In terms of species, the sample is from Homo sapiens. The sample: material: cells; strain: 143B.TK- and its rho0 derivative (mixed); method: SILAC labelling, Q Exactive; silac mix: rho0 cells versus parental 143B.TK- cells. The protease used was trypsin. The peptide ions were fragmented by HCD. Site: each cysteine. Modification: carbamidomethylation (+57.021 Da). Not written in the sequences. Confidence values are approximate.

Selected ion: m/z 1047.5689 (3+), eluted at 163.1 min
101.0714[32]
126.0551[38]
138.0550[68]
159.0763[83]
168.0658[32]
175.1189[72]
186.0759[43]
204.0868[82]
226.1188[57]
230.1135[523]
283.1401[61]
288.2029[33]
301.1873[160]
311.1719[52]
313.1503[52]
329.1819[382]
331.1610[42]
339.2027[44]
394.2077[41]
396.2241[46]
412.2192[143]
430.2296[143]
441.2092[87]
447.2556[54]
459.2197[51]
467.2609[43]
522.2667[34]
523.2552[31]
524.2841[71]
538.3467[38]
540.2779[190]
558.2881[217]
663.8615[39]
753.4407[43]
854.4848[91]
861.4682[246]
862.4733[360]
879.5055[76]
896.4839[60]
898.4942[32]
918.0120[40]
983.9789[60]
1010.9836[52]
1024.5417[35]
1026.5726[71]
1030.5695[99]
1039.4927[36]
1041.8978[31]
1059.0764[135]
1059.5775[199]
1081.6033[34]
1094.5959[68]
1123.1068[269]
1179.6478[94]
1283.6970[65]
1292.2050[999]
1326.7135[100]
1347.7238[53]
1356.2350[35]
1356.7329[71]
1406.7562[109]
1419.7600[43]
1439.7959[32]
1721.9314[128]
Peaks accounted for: 175.1189: y1, 288.2029: y2, 538.3467: y4, 753.4407: y6, 854.4848: y7, 1081.6033: y9, 1326.7135: y12, 663.8615: y12²⁺, 1439.7959: y13, 1721.9314: y16, 861.4682: y16²⁺, 918.0120: y17²⁺, 1030.5695: y19²⁺, 1059.0764: y20²⁺, 1094.5959: y21²⁺, 1123.1068: y22²⁺, 1179.6478: y23²⁺, 1292.2050: y25²⁺, 1356.2350: y26²⁺, 1406.7562: y27²⁺, 159.0763: b2, 230.1135: b3, 329.1819: b4, 430.2296: b5, 558.2881: b6, 896.4839: b9, 1024.5417: b11, 1419.7600: b15, 1283.6970: y25-NH3²⁺, 1347.7238: y26-NH3²⁺, 311.1719: b4-H2O, 412.2192: b5-H2O, 540.2779: b6-H2O, 301.1873: a4, 1041.8978: p-NH3³⁺, 226.1188: internal-QP, 283.1401: internal-GPQ, 339.2027: internal-PQL, 396.2241: internal-PQLG, 467.2609: internal-QPQL, 524.2841: internal-PQLGAG, 101.0714: imm. Q, 1059.5775: y20²⁺ M+1, 1356.7329: y26²⁺ M+1
Assignment: SAAVTQPQLGAGPQLPGQISSAQVTSQHLLR, 0.99
Mods: none; Chemical formula: C135H226N42O44; Calculated mass: 3139.6738 Da; Matched intensity: 80%; Bonds covered: 20 of 30; Organism: Homo sapiens; Precursor neutral mass: 3139.685 Da; Order taken from the database: S1-A2, P7-Q8, P13-Q14, P16-Q18, S20-A22, Q23-V24, S26-Q27, H28-L29